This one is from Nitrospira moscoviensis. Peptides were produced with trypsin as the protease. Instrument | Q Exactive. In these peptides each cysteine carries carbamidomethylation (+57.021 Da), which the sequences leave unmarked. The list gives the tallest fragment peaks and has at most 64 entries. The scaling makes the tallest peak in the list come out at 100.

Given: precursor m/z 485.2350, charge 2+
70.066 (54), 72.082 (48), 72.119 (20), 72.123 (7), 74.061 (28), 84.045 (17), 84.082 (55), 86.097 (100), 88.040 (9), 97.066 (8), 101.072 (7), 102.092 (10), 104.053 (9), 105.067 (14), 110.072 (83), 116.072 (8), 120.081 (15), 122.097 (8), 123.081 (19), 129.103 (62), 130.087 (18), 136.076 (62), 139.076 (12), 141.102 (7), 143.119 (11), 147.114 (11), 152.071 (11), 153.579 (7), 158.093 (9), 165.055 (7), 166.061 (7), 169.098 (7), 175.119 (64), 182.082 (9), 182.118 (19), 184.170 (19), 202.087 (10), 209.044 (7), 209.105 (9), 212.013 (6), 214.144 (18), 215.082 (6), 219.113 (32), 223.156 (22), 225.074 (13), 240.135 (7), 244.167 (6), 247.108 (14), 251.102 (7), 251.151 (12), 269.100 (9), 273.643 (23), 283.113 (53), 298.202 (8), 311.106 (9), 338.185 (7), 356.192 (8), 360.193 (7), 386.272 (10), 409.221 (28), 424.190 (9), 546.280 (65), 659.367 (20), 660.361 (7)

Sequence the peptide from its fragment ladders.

Neutral precursor mass: 968.455 Da, from m/z 485.2350 at charge 2+.

Reading from the C-terminal end, the y series starts at water plus a proton (19.018):
y1 175.119: +156.101 = R
y2 338.185: +163.066 = Y
y3 409.221: +71.036 = A
y4 546.280: +137.059 = H
y5 659.367: +113.087 = L/I
Spacing between the final y ion and MH+: 310.10 = a gap consistent with M(+15.99) + Y

The b ions, taken from the N-terminus, build up from a proton (1.007):
b2 311.106: +310.099 = a gap consistent with M(+15.99) + Y
b3 424.190: +113.084 = L/I

Together the steps give [310.099 Da]LHAYR, with each open stretch written as its mass. L is written for L/I.

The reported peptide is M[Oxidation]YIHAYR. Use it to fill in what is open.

310.099 Da is M[Oxidation]Y, whose residues add up to 310.099.
Total: 968.454 Da calculated, 968.455 Da from the precursor.

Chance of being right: 99%
Annotation: 175.12 = y1 | 338.19 = y2 | 409.22 = y3 | 546.28 = y4 | 273.64 = y4^2+ | 659.37 = y5 | 311.11 = b2 | 424.19 = b3 | 158.09 = y1-NH3 | 247.11 = b2-CH4SO | 360.19 = b3-CH4SO | 283.11 = a2 | 209.11 = internal HA | 223.16 = internal IH-CO | 251.15 = internal IH | 86.10 = immonium L/I | 104.05 = immonium M | 110.07 = immonium H | 136.08 = immonium Y